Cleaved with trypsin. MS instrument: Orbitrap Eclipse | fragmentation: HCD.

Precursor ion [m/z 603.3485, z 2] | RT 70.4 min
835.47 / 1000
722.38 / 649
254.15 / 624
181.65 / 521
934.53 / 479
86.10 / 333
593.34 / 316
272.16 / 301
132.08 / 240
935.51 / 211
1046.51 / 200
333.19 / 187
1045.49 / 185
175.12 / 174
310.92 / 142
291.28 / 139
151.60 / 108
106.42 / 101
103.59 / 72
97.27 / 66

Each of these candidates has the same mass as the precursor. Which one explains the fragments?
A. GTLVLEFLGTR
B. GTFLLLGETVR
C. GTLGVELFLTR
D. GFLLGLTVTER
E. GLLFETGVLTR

Selected: A, GTLVLEFLGTR.

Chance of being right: 99%
Ions assigned:
- 175.12: y1
- 333.19: y3
- 593.34: y5
- 722.38: y6
- 835.47: y7
- 934.53: y8
- 272.16: b3
- 254.15: b3-18
- 86.10: imm(L/I)